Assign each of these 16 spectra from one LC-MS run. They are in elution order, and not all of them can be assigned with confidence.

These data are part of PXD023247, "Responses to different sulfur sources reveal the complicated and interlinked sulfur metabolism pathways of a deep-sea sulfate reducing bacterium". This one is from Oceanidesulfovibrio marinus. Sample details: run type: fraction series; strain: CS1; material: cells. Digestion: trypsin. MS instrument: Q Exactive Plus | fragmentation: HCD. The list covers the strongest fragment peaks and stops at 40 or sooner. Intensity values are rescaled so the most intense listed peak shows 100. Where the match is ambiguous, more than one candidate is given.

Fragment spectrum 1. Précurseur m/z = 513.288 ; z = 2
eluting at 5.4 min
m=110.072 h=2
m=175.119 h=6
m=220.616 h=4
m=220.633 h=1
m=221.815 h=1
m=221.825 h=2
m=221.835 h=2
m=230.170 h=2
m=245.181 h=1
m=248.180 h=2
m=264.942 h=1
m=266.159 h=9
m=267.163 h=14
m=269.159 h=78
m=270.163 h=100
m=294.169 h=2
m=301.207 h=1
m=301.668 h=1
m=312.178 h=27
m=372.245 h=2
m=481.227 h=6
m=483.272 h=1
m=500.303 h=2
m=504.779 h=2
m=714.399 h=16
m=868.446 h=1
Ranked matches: {"(tmt)-AAQVDHR": 0.85, "something else": 0.15}
PTMs: a TMT 6/10/11-plex tag on the N-terminus | Formula: C40[13C]4H73N14[15N]O13 | Order taken from the database: V4-D5
Peak identities: 110.072 Imm-H | 175.119 y1 | 230.170 cleaved tag | 294.169 y2-18 | 301.207 b1 | 312.178 y2 | 372.245 b2 | 483.272 b3-17 | 500.303 b3 | 504.779 precursor-17^2 | 714.399 b5

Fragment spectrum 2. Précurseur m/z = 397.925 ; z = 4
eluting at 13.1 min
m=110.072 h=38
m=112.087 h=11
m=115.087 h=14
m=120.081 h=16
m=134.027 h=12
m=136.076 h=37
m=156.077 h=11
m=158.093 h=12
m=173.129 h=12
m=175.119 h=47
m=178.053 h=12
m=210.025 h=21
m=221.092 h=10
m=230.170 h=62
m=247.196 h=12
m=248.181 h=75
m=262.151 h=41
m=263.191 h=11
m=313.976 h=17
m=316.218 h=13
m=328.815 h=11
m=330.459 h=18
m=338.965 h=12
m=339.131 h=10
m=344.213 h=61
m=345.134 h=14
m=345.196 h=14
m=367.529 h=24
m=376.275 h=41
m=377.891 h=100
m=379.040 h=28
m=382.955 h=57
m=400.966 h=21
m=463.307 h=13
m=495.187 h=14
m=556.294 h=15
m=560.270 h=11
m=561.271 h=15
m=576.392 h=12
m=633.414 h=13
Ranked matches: none found

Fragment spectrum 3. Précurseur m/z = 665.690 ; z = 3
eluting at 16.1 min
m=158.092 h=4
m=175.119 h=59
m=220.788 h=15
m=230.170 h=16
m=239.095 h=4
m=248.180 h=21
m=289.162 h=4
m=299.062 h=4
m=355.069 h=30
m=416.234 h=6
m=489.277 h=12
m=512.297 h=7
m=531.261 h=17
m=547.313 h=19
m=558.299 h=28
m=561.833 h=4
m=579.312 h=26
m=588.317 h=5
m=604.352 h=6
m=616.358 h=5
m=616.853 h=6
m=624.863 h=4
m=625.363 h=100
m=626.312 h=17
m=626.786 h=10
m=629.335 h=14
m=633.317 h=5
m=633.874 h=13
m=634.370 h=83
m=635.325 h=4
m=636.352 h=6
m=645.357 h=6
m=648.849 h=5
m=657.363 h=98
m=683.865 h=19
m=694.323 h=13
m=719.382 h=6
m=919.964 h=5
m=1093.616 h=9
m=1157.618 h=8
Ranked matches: {"(tmt)-SK(tmt)GYEVEDAPQGTR": 0.85, "something else": 0.15}
PTMs: a TMT 6/10/11-plex tag on the N-terminus and a TMT 6/10/11-plex tag on K2 | Formula: C80[13C]8H141N21[15N]2O29 | Order taken from the database: S1-E5, E7-D8, P10-T13
Peak identities: 158.092 y1-17 | 175.119 y1 | 230.170 cleaved tag | 512.297 b5^2 | 558.299 y5 | 561.833 b6^2 | 629.335 y6 | 683.865 b8^2 | 719.382 b9^2

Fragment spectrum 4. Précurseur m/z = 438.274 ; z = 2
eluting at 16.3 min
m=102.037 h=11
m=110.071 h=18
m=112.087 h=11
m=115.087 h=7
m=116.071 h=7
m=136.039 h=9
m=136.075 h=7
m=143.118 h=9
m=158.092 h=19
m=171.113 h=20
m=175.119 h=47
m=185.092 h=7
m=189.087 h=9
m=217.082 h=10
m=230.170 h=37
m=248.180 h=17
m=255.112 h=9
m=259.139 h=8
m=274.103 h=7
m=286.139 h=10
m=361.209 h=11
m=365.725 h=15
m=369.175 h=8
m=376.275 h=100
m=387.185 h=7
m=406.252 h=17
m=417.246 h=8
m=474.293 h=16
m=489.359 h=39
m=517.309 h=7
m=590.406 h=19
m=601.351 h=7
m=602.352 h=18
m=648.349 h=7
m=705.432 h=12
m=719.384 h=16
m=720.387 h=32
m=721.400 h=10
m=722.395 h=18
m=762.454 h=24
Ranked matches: unassigned

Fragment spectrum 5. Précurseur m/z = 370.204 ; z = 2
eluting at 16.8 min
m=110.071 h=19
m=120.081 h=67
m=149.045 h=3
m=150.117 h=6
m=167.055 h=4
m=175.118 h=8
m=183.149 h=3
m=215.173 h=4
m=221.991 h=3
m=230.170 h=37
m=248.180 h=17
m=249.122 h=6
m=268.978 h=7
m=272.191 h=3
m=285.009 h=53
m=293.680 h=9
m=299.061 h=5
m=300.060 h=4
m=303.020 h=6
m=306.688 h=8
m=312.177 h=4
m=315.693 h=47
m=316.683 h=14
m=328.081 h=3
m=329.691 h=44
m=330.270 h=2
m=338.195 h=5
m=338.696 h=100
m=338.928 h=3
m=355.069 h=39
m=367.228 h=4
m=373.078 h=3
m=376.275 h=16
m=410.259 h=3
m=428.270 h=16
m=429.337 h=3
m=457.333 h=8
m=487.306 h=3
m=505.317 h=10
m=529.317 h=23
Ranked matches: unknown

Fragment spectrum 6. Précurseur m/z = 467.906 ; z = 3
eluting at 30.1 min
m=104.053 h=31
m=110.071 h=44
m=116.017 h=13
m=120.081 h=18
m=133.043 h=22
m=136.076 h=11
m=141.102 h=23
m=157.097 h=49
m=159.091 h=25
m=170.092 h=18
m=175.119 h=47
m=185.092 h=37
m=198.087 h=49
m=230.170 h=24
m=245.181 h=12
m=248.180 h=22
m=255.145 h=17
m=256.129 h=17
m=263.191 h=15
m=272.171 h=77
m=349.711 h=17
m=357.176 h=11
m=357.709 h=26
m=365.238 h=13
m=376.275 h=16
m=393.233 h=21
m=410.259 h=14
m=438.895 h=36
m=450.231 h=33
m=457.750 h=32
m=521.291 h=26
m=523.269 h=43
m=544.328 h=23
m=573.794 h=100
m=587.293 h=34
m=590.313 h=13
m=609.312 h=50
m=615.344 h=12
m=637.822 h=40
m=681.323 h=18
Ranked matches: not identified

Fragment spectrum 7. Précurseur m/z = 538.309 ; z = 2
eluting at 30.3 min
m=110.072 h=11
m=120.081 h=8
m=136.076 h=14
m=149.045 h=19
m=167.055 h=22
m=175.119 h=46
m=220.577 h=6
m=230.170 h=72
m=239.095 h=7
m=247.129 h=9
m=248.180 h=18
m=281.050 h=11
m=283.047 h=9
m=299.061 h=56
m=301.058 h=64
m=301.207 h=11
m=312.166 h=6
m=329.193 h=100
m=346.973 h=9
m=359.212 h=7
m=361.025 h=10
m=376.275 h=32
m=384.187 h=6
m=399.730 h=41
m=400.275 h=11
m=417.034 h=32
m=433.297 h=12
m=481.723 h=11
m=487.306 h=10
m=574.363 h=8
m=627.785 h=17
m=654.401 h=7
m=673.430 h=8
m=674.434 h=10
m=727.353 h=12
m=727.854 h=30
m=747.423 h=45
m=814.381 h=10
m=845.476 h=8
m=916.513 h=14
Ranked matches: {"(tmt)-AFALDPGR": 0.30, "something else": 0.70}
Peak identities: 120.081 Imm-F | 175.119 y1 | 230.170 cleaved tag | 301.207 b1 | 312.166 y3-17 | 329.193 y3 | 747.423 b5

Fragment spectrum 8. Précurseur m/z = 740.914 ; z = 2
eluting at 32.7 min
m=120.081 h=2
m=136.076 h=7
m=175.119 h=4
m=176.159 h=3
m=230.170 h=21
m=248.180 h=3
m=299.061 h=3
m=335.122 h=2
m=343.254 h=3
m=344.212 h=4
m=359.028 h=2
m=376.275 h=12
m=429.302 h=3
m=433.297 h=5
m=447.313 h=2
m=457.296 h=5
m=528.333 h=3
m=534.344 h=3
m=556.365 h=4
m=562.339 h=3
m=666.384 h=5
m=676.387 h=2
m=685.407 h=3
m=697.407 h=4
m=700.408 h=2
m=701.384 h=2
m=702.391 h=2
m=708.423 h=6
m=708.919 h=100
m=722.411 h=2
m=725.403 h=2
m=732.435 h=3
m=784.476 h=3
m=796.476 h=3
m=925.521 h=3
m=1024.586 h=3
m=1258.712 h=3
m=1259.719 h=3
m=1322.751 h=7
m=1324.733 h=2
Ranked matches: {"(tmt)-M(ox)QQAVAIFATR": 0.35, "(tmt)-NLLDFSRTER isolated at M+1": 0.20, "something else": 0.45}
Different peptides fit this precursor.
Peak identities under the best match: 120.081 Imm-F | 175.119 y1 | 230.170 cleaved tag

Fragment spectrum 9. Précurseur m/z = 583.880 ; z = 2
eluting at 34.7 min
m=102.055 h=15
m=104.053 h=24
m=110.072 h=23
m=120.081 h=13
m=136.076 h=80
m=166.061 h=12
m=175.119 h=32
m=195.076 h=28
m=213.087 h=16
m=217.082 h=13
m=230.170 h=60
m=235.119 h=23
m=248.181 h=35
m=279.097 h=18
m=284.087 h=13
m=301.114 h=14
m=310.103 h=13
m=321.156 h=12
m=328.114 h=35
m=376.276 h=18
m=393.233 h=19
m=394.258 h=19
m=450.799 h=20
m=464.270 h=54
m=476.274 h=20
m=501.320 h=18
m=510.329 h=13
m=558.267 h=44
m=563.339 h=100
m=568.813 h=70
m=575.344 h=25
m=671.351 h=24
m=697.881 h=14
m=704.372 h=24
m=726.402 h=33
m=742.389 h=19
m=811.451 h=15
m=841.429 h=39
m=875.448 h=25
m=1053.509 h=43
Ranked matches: no peptide assigned
Seems to contain ions of: (tmt)-M(ox)VVGQDMAIGYYR [z=3] - 175.119 y1 | 476.274 b2 | 558.267 y4 | 575.344 b3 | 671.351 y5 | 742.389 y6 | 875.448 b6

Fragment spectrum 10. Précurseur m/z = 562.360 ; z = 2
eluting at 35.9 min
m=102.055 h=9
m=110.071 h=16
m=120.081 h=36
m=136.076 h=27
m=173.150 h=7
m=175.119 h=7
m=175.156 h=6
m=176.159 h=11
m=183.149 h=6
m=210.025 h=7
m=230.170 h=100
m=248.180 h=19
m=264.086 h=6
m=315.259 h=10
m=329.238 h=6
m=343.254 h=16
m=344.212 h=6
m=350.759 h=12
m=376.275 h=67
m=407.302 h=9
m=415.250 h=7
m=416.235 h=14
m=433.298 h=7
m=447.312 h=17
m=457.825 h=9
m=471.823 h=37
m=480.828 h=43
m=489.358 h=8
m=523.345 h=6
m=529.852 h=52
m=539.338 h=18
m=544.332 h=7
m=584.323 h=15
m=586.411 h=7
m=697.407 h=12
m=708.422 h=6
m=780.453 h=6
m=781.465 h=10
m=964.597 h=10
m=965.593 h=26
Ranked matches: no confident match

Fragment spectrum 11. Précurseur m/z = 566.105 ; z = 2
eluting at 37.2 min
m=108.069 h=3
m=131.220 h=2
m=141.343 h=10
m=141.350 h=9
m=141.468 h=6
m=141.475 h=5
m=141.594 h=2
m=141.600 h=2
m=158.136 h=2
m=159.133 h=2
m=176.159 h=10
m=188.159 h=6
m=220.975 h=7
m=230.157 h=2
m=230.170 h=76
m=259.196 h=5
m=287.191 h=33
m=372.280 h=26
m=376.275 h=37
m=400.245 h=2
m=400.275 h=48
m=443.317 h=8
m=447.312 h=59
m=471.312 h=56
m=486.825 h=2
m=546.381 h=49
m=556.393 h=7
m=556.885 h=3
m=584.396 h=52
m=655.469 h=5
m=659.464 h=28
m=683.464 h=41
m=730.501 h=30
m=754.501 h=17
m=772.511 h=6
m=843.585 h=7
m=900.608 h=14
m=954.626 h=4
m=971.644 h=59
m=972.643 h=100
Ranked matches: no peptide assigned
Seems to contain ions of: (tmt)-GLALVAK(tmt) [z=2] - 376.275 y1 | 400.275 b2 | 447.312 y2 | 471.312 b3 | 546.381 y3 | 584.396 b4 | 659.464 y4 | 683.464 b5 | 730.501 y5 | 754.501 b6 | 843.585 y6

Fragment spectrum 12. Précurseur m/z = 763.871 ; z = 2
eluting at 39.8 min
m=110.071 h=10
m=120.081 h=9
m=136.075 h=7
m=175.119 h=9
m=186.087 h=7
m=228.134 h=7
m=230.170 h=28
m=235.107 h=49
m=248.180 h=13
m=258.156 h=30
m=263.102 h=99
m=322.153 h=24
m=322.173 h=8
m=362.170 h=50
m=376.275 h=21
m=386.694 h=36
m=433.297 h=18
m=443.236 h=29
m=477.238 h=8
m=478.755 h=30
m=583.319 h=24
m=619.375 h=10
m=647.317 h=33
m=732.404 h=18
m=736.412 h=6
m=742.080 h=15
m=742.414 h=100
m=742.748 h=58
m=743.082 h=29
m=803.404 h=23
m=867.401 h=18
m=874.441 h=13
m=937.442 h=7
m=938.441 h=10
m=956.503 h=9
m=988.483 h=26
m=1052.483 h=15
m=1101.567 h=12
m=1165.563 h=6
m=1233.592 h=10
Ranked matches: no reliable match

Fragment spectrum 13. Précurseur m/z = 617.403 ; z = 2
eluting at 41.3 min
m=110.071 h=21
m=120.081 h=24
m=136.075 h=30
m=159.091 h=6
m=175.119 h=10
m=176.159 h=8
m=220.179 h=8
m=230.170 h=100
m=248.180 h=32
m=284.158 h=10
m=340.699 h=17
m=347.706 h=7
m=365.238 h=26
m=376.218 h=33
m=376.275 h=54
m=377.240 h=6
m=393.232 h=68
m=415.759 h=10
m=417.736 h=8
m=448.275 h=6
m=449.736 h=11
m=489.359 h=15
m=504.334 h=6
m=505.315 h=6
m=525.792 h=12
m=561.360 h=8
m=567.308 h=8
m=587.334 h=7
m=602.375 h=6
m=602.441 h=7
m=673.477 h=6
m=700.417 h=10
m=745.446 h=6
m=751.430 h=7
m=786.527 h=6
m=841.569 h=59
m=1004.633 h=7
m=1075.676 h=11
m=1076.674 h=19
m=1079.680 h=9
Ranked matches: {"(tmt)-YPAALLK(tmt)": 0.80, "something else": 0.20}
Peak identities: 136.075 Imm-Y | 230.170 cleaved tag | 365.238 a1 | 376.275 y1 | 393.232 b1 | 489.359 y2 | 602.441 y3 | 673.477 y4 | 745.446 b5 | 841.569 y6

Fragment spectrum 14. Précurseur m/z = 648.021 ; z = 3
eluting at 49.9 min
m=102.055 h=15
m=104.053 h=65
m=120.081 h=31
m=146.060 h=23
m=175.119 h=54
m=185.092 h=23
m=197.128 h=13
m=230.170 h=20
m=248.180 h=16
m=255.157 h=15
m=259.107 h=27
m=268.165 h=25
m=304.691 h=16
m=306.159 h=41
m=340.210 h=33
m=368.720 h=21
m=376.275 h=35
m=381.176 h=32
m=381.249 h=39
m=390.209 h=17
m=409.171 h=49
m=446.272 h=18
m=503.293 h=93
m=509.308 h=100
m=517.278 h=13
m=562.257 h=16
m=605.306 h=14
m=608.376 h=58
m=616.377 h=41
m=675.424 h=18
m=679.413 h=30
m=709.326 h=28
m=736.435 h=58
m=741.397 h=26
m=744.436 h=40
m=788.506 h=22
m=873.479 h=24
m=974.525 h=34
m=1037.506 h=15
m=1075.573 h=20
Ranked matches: no confident match

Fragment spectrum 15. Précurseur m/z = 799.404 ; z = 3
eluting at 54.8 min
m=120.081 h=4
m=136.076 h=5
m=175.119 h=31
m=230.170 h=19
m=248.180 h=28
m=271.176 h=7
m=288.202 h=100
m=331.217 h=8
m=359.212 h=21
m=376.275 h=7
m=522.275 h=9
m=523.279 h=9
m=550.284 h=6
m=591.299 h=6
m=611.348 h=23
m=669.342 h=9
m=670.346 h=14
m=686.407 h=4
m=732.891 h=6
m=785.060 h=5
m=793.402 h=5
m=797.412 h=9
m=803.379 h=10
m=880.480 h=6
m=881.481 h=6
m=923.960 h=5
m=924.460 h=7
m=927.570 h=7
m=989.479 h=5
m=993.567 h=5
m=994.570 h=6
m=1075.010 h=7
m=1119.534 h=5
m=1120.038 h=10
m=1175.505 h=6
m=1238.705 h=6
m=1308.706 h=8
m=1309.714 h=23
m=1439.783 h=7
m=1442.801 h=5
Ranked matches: unknown

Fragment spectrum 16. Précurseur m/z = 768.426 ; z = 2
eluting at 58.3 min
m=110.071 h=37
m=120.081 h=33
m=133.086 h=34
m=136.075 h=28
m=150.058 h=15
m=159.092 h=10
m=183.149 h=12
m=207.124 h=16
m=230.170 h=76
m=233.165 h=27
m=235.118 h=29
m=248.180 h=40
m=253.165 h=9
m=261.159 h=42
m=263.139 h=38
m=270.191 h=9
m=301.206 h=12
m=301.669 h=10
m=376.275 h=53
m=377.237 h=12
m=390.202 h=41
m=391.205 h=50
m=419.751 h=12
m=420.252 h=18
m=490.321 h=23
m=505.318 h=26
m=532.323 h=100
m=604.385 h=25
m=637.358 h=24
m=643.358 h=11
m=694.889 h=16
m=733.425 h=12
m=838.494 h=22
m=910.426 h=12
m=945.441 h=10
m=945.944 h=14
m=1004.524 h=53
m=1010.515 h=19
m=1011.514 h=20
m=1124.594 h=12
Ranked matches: no reliable match